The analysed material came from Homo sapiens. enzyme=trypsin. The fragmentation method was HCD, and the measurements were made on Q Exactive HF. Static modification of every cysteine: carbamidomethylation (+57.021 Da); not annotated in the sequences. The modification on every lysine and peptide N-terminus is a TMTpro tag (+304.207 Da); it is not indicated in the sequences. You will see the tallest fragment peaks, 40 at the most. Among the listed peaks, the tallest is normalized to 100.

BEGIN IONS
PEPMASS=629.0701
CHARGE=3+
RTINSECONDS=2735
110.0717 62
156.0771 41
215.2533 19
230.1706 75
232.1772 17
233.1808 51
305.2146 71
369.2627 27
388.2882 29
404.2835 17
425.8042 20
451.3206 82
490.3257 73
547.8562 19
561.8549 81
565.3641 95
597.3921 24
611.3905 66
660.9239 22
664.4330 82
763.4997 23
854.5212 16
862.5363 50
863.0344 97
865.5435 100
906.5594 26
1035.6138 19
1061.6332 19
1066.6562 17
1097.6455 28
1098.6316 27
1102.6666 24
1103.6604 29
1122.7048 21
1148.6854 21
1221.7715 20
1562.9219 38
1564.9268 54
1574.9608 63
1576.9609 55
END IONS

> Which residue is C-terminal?
That is lysine (K).

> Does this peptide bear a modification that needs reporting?
Yes, the following: methylation on E4.

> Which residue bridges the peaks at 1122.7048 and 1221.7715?
The residue mass of valine (V) is 99.0684, which matches the gap of 99.0667.

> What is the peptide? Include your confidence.
1. KLEE[Methyl]VVNK: 90%

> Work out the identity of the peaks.
305.2146 tag ion; 369.2627 b1 2+; 425.8042 b2 2+; 451.3206 y1; 490.3257 b3 2+; 561.8549 b4 2+; 565.3641 y2; 611.3905 b5 2+; 660.9239 b6 2+; 664.4330 y3; 763.4997 y4; 906.5594 y5; 1122.7048 b4; 1148.6854 y7; 1221.7715 b5

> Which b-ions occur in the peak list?
b1, b2, b3, b4, b5 and b6.

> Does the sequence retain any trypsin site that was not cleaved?
1, C-terminal to K1.

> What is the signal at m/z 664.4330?
mz=664.4330; ion=y3; description=the last 3 residues (VNK), charge 1+

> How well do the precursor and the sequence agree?
Since the calculated m/z is 629.0695, the error works out to +1.0 ppm.